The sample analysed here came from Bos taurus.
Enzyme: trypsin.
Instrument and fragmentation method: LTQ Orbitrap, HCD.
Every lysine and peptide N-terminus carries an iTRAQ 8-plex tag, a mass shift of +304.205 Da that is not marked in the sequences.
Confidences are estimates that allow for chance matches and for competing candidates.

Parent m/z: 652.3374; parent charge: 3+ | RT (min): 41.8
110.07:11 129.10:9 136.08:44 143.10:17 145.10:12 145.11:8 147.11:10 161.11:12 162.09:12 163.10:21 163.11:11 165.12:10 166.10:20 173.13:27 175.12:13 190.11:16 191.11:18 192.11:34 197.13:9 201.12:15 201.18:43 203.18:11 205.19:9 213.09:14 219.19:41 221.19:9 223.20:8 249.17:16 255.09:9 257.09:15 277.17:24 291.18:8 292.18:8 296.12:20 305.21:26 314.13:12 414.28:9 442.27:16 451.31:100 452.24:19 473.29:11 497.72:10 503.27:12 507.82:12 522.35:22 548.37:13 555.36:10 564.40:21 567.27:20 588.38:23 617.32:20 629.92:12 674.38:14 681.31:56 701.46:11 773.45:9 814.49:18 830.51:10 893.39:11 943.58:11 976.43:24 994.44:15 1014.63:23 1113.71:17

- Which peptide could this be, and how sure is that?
  #1 M[Oxidation]DNPDTFYSLK, 0.99

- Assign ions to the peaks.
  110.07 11 ?
129.10 9 ?
136.08 44 imm(Y)
143.10 17 ?
145.10 12 ?
145.11 8 ?
147.11 10 ?
161.11 12 ?
162.09 12 ?
163.10 21 ?
163.11 11 ?
165.12 10 ?
166.10 20 ?
173.13 27 ?
175.12 13 ?
190.11 16 ?
191.11 18 ?
192.11 34 ?
197.13 9 ?
201.12 15 ?
201.18 43 ?
203.18 11 ?
205.19 9 ?
213.09 14 ?
219.19 41 ?
221.19 9 ?
223.20 8 ?
249.17 16 ?
255.09 9 ?
257.09 15 ?
277.17 24 ?
291.18 8 ?
292.18 8 ?
296.12 20 internal PDT-H2O
305.21 26 cleaved tag
314.13 12 internal PDT
414.28 9 ?
442.27 16 ?
451.31 100 y_1
452.24 19 b_1
473.29 11 ?
497.72 10 ?
503.27 12 b_2-CH4SO
507.82 12 ?
522.35 22 ?
548.37 13 ?
555.36 10 ?
564.40 21 y_2
567.27 20 b_2
588.38 23 ?
617.32 20 b_3-CH4SO
629.92 12 ?
674.38 14 ?
681.31 56 b_3
701.46 11 ?
773.45 9 ?
814.49 18 y_4
830.51 10 ?
893.39 11 b_5
943.58 11 ?
976.43 24 b_6-H2O
994.44 15 b_6
1014.63 23 ?
1113.71 17 ?

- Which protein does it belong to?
  Kininogen-2 (KNG2, P01045), residues 64 to 74; the same sequence is also encoded elsewhere (other genes: 1).

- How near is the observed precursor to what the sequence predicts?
  The calculated value is m/z 652.3395, and the resulting error is -3.3 ppm.

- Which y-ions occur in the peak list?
  y1, y2 and y4.

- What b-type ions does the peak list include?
  b1, b2, b3, b5 and b6.